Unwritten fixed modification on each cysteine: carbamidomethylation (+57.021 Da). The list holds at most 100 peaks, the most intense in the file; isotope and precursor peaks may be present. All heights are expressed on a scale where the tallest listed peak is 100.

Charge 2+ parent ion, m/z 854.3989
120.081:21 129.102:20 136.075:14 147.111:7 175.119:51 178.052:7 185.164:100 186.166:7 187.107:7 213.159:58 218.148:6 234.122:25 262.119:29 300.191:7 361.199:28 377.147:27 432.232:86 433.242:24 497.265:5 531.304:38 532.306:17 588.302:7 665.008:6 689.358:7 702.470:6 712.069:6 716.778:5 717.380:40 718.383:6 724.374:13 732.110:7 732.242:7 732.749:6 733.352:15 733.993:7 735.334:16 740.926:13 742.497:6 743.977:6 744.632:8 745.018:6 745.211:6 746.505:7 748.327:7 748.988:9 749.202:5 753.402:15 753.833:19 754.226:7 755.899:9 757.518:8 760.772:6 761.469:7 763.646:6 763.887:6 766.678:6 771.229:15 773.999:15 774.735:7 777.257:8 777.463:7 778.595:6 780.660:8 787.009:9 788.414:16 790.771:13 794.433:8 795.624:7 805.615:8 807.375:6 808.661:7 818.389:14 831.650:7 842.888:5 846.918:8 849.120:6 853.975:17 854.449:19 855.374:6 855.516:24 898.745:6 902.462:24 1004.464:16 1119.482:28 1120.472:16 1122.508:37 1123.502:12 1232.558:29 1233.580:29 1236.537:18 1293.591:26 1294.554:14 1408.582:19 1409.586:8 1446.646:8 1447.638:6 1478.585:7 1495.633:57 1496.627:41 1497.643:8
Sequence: IVSDGNGM(diox)NAWVAWR, probability 90%
Modified residues: dioxidation on M8
Chemical formula: C74H110N22O23S
Bonds covered: 12 of 14
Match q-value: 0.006
Protein's organism: Gallus gallus
Order not shown by the fragments: I1-V2, G7-M8
Ion assignments: y1 = 175.119, a2 = 185.164, a2 M+1 = 186.166, int(VS) = 187.107, b2 = 213.159, b3 = 300.191, y2 = 361.199, y3 = 432.232, y4 = 531.304, y4 M+1 = 532.306, y5 = 717.380, y5 M+1 = 718.383, y13(2+) = 748.327, y6 = 788.414, y7 = 902.462, y9 = 1122.508, y9 M+1 = 1123.502, y10 = 1236.537, y11 = 1293.591, y12 = 1408.582, y12 M+1 = 1409.586, y13-NH3 = 1478.585, y13 = 1495.633, y13 M+1 = 1496.627, y13 M+2 = 1497.643

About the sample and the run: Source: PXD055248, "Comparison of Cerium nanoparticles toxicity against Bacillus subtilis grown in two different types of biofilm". The sample comes from Bacillus subtilis. The study compares the proteome of Bacillus subtilis grown in two biofilm modes, pellicle biofilm and swarming, and the bacterial response to cerium oxide and SiO2 nanoparticles at high and low concentrations in each mode. Shotgun proteomics was used to find differences linked to growth mode, such as sporulation, and to nanoparticle exposure, such as iron homeostasis. Recorded for this sample: strain: NCIB3610. Peptides were produced with trypsin as the protease. Mass spectrometer used: Q Exactive.